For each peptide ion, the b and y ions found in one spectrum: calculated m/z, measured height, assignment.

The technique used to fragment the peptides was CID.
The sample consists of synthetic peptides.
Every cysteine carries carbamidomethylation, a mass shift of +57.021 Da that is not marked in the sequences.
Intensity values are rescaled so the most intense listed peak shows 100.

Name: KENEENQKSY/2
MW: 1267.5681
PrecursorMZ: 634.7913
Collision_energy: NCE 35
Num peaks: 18
182.081 3 y1+
258.145 3 b2+
269.113 27 y2+
315.640 1 b5++
372.188 4 b3+
397.208 16 y3+
501.230 24 b4+
506.223 1 y8++
525.267 3 y4+
544.254 100 b9++
570.744 3 y9++
744.316 13 b6+
768.352 10 y6+
872.374 44 b7+
897.395 4 y7+
1000.469 54 b8+
1011.438 12 y8+
1140.480 16 y9+

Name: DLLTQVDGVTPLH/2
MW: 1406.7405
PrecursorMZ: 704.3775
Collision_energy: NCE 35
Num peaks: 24
229.118 5 b2+
269.161 5 y2+
312.179 1 y6++
342.202 7 b3+
366.214 38 y3+
443.250 7 b4+
467.261 100 y4+
533.780 6 y10++
566.330 3 y5+
571.309 7 b5+
590.322 16 y11++
623.351 18 y6+
646.864 3 y12++
670.377 21 b6+
738.378 38 y7+
785.404 9 b7+
837.446 27 y8+
842.425 4 b8+
941.494 88 b9+
965.505 14 y9+
1042.542 43 b10+
1066.553 23 y10+
1179.637 2 y11+
1252.678 3 b12+

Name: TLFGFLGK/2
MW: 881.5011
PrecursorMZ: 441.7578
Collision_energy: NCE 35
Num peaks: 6
215.139 30 b2+
317.218 2 y3+
334.692 2 y6++
362.207 4 b3+
521.308 9 y5+
668.377 100 y6+

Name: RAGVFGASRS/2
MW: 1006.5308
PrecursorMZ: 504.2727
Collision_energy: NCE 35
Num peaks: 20
228.146 3 b2+
262.151 1 y2+
285.167 3 b3+
330.185 2 b7++
349.183 9 y3+
373.701 4 b8++
384.235 11 b4+
390.704 2 y8++
420.220 3 y4+
426.222 2 y9++
451.751 100 b9++
477.242 15 y5+
531.304 13 b5+
588.325 11 b6+
624.310 14 y6+
659.362 34 b7+
723.378 2 y7+
746.394 22 b8+
780.400 14 y8+
851.437 25 y9+

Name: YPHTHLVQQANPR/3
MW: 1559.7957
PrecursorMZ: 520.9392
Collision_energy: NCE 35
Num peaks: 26
175.119 12 y1+
261.123 18 b2+
272.172 41 y2+
357.188 47 y6++
375.190 35 b6++
386.215 35 y3+
398.182 18 b3+
406.722 24 y7++
424.724 65 b7++
457.252 71 y4+
463.264 18 y8++
488.754 94 b8++
499.230 29 b4+
552.783 35 b9++
582.318 29 y10++
585.310 65 y5+
588.301 59 b10++
636.289 29 b5+
645.323 29 b11++
650.847 100 y11++
693.849 29 b12++
699.373 18 y12++
713.369 82 y6+
749.373 18 b6+
812.437 12 y7+
848.441 24 b7+

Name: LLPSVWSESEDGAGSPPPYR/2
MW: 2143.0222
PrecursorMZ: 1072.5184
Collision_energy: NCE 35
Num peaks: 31
435.235 3 y3+
510.329 2 b5+
532.288 8 y4+
629.341 100 y5+
696.408 3 b6+
716.373 11 y6+
724.818 2 y14++
773.394 19 y7+
783.440 3 b7+
817.858 1 y15++
844.431 3 y8+
867.392 2 y16++
901.453 12 y9+
910.908 1 y17++
912.483 4 b8+
959.434 73 y18++
999.515 7 b9+
1016.480 12 y10+
1128.557 3 b10+
1145.522 6 y11+
1232.554 11 y12+
1243.584 5 b11+
1300.606 2 b12+
1361.597 5 y13+
1371.643 9 b13+
1428.664 7 b14+
1448.629 12 y14+
1515.696 48 b15+
1612.749 3 b16+
1634.708 10 y15+
1969.918 2 b19+

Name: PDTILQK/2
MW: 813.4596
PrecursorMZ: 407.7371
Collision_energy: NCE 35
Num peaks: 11
147.113 21 y1+
213.087 47 b2+
275.171 9 y2+
314.135 19 b3+
388.255 28 y3+
427.219 13 b4+
501.340 19 y4+
540.303 19 b5+
602.387 100 y5+
668.361 15 b6+
717.414 64 y6+